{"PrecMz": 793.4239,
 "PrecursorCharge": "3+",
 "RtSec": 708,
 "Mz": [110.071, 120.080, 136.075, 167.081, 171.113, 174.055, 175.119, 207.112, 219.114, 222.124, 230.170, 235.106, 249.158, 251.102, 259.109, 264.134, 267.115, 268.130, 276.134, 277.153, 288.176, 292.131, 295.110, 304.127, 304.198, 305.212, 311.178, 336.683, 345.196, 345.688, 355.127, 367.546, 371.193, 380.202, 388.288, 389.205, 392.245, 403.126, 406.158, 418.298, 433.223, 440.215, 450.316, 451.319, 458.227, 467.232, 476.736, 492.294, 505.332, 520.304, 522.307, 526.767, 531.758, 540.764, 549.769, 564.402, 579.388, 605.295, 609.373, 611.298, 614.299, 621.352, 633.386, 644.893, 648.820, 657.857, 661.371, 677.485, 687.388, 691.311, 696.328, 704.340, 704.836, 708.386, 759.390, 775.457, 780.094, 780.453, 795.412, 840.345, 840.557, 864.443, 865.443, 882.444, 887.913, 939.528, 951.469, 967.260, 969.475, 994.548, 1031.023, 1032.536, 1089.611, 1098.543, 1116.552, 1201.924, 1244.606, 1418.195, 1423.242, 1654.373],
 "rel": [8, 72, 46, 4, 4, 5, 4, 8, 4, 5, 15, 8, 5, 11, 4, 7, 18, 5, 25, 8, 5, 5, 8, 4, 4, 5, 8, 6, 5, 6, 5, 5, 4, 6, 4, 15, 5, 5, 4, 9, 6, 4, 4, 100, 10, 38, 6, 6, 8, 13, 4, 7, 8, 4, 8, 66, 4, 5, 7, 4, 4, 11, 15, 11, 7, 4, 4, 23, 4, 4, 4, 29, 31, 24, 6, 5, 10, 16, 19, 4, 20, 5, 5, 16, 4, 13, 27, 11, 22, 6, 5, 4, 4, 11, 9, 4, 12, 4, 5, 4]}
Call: [+304.2071]-SQTSSSSFQYMYLLK[+304.2071]
Conf.: firm
Not ruled out: none found
Formula: C95[13C]14H170N20[15N]4O32S
Calculated monoisotopic mass: 2377.2485 Da
Mass error: +0.6 ppm
Matched intensity: 53%
Backbone bonds with an ion: 13 of 14
From protein: Fibrinogen beta chain (FGB, P02675)
Residues: 138-152
Species: Homo sapiens
Observed mass: 2377.250 Da
Specificity: one end was not made by the enzyme
Residues whose order the peaks leave open: Y10-M11
Ions assigned: 451.319 [y1], 564.402 [y2], 677.485 [y3], 840.557 [y4], 392.245 [b1], 520.304 [b2], 621.352 [b3], 708.386 [b4], 795.412 [b5], 882.444 [b6], 969.475 [b7], 1116.552 [b8], 1244.606 [b9], 864.443 [b6-H2O], 951.469 [b7-H2O], 1098.543 [b8-H2O], 207.112 [SF-CO internal], 235.106 [SF internal], 249.158 [YL-CO internal], 267.115 [YM-CO internal], 276.134 [FQ internal], 277.153 [YL internal], 295.110 [YM internal], 120.080 [imm F], 136.075 [imm Y], 305.212 [tag ion], 865.443 [b6-H2O isotope]

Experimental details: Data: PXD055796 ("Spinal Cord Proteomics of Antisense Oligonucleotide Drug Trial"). The origin of the sample is Homo sapiens. The sample: run type: fraction series; material: spinal cord tissue; extract: high-pH reversed-phase peptide fraction; fraction: 23. Digestion enzyme: trypsin. The spectra come from Orbitrap Astral, and fragmentation was by HCD.